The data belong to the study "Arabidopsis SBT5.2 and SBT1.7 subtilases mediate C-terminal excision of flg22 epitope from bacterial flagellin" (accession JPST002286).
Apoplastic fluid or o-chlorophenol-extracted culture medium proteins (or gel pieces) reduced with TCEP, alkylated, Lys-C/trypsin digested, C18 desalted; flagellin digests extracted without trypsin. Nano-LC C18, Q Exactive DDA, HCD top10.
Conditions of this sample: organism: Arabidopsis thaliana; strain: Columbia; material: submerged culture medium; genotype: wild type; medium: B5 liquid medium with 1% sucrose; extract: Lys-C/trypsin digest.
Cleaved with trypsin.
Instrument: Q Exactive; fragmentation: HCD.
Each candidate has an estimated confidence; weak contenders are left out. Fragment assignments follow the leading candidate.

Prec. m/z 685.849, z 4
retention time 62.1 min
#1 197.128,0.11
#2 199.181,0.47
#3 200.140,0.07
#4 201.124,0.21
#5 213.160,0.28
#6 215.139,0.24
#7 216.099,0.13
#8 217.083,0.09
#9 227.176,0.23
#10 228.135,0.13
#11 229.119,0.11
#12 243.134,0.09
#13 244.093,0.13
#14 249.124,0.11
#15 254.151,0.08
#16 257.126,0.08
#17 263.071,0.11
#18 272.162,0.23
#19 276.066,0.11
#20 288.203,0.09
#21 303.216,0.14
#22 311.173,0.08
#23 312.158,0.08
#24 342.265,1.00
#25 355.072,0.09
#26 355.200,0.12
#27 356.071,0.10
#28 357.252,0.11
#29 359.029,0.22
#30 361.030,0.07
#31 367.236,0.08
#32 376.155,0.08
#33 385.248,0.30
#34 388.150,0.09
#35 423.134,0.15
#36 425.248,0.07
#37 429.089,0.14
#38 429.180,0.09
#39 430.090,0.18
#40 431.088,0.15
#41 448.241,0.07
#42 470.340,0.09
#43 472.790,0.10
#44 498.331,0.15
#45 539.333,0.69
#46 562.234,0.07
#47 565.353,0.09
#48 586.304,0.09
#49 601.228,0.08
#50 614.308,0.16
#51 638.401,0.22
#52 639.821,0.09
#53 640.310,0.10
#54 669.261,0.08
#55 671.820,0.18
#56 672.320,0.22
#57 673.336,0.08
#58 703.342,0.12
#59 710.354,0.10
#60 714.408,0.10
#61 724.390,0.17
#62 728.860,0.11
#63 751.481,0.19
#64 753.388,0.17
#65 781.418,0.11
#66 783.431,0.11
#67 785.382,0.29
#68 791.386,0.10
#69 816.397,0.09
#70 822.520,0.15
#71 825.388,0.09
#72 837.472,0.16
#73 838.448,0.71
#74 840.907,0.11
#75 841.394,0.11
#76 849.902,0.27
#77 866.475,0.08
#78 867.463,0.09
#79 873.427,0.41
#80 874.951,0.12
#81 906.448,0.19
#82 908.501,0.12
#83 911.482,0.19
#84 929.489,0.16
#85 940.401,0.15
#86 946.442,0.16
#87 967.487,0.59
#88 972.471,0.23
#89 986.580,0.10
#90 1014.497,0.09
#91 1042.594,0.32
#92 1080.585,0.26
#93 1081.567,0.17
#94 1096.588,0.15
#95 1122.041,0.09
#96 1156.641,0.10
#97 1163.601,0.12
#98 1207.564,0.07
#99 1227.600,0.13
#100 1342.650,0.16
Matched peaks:
199.181: a2
227.176: b2
254.151: LTG-H2O internal
272.162: LTG internal
303.216: y2
357.252: a4
367.236: b4-H2O
376.155: LDM(ox) internal
385.248: b4
498.331: b5
565.353: y4
614.308: y10++
639.821: y11-CH4SO++
671.820: y11++
672.320: y11++ M+1
714.408: b7
753.388: y13-CH4SO++
781.418: y6
783.431: b8-H2O
785.382: y13++
838.448: y7
840.907: y14-H2O++
841.394: y14-NH3++
849.902: y14++
906.448: y15++
911.482: b9-H2O
929.489: b9
967.487: y8
1042.594: b10
1080.585: y9
1122.041: y19++
1227.600: y10
1342.650: y11
Candidate: ILTGLTDSQLENLDM(ox)IEGSEYVRK
ID confidence: high
Other candidates: none found
Modified residues: oxidation on M15
Molecular formula: C117H194N30O43S
Calculated monoisotopic mass: 2739.3637 Da
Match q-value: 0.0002
Neutral mass: 2739.367 Da
Order not shown by the fragments: T3-G4, T6-D7, S8-Q9, N12-L13, S19-E20, Y21-V22, R23-K24